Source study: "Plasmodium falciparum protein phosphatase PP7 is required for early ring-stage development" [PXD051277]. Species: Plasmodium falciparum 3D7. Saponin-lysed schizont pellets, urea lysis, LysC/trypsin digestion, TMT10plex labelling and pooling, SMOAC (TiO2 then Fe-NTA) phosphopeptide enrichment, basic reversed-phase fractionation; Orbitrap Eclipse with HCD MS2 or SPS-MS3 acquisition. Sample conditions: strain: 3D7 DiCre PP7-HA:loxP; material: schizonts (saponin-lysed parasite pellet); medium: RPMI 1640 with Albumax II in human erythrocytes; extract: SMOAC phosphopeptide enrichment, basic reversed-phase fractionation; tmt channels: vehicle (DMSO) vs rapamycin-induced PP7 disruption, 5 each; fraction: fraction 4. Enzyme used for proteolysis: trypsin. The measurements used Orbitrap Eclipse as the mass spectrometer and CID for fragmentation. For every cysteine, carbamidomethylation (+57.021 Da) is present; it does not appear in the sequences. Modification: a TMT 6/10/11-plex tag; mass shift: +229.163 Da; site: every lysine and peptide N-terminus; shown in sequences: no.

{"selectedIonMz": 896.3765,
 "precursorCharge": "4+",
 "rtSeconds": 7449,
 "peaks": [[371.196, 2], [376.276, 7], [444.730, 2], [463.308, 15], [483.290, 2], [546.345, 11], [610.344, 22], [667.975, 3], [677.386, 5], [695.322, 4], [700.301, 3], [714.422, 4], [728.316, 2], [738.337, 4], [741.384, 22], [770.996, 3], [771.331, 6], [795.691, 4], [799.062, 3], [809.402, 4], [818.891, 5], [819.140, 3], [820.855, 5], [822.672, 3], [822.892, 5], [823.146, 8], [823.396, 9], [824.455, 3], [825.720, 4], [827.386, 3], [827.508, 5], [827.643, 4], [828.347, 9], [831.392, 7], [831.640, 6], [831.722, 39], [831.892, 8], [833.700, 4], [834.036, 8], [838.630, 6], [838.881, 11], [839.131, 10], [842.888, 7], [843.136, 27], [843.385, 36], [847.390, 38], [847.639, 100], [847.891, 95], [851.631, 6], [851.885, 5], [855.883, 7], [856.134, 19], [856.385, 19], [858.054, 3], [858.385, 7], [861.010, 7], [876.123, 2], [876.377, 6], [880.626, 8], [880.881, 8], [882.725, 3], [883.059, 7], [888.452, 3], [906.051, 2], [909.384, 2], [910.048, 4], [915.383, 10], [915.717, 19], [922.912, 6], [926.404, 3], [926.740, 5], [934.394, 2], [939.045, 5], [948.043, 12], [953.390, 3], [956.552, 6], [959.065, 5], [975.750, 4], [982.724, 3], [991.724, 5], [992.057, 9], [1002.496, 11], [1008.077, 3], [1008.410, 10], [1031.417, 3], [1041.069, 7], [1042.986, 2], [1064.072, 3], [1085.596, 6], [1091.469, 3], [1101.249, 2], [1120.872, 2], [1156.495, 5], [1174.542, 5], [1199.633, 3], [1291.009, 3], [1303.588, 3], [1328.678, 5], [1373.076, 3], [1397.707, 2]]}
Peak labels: 376.28 -> y1 +K, 463.31 -> y2 +S, 610.34 -> y3 +M[+15.9949], 741.38 -> y4 +M, 371.20 -> y4++, 888.45 -> y5 +F, 444.73 -> y5++, 1002.50 -> y6 +N, 1174.54 -> y8 +GD, 1303.59 -> y9 +E, 820.86 -> y11++ +RT[+79.9663], 714.42 -> b4, 827.51 -> b5 +I, 956.55 -> b6 +E, 1085.60 -> b7 +E, 1199.63 -> b8 +N, 1328.68 -> b9 +E, 700.30 -> b14+++, 1291.01 -> b18++, 861.01 -> b18+++, 948.04 -> b20+++ +NF, 991.72 -> b21+++ +M, 546.35 -> y3-CH4SO, 677.39 -> y4-CH4SO, 824.46 -> y5-CH4SO, 876.38 -> y12-H2O++, 1397.71 -> b10-H3PO4, 858.39 -> b12-H3PO4++, 922.91 -> b13-H3PO4++, 1091.47 -> b15-H3PO4++, 992.06 -> b21+++ isotope
Peptide matches:
  LEEIIEENES[+79.9663]HT[+79.9663]ERT[+79.9663]EGDNFMM[+15.9949]SK (0.95)
Modifications: phosphorylation on S10, phosphorylation on T12, phosphorylation on T15 and oxidation on M22; Monoisotopic mass: 3581.4787 Da; Mass error: -0.5 ppm; Explained intensity: 23%; Cleavages seen: 16 of 23; Protein: Uncharacterized protein (PF3D7_1227700, Q8I5E1); Position in protein: 201-224; Precursor neutral mass: 3581.477 Da; Residues whose order the peaks leave open: L1-I4, S10-E13, G17-D18